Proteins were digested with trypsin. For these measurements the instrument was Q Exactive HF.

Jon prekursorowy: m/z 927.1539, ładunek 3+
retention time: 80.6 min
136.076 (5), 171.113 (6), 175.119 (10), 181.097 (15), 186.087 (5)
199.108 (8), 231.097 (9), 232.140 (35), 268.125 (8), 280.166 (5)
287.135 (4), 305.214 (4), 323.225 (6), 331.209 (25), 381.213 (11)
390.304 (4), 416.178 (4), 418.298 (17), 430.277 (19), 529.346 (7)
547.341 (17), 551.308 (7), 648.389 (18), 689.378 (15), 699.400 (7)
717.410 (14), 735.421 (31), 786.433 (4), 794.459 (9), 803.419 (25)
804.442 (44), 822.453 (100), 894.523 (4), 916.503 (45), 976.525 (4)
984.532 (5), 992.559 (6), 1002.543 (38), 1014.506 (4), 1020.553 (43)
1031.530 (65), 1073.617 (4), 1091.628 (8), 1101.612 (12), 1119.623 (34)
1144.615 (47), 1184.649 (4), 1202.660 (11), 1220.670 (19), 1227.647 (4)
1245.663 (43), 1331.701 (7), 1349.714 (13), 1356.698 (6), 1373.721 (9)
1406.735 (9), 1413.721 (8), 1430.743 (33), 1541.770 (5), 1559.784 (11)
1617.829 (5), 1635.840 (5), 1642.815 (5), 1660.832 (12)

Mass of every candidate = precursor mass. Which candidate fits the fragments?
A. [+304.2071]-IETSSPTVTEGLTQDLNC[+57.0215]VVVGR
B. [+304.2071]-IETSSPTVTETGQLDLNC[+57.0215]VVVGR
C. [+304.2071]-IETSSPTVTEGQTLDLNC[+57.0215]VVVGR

Final answer: C, [+304.2071]-IETSSPTVTEGQTLDLNC[+57.0215]VVVGR. Matching b and y ions: 23 for A, 23 for B and 26 for C.

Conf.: 99%
Ions assigned: 822.453 is b5 | 1031.530 is y9 | 1144.615 is y10 | 916.503 is y8 | 804.442 is b5-H2O | 1020.553 is b7 | 1245.663 is y11 | 1002.543 is b7-H2O | 232.140 is y2 | 1119.623 is b8 | 1430.743 is y13 | 735.421 is b4 | 803.419 is y7 | 331.209 is y3 | 1220.670 is b9 | 430.277 is y4 | 648.389 is b3 | 547.341 is b2 | 418.298 is b1 | 181.097 is int(PT-H2O) | 689.378 is y6 | 717.410 is b4-H2O | 1349.714 is b10 | 1101.612 is b8-H2O | 1660.832 is y15 | 1559.784 is y14 | 1202.660 is b9-H2O | 175.119 is y1 | 794.459 is a5 | 231.097 is int(ET) | 1373.721 is y12 | 1406.735 is b11 | 1413.721 is y13-NH3 | 1091.628 is a8 | 199.108 is int(PT) | 1331.701 is b10-H2O | 529.346 is y5 | 171.113 is int(PT-CO) | 992.559 is a7 | 1356.698 is y12-NH3 | 1541.770 is y14-H2O | 1635.840 is b13 | 1642.815 is y15-H2O | 1617.829 is b13-H2O | 186.087 is int(GQ) | 287.135 is int(GQT) | 390.304 is a1 | 1014.506 is y9-NH3 | 305.214 is whole tag | 1227.647 is y11-H2O | 416.178 is int(TEGQ)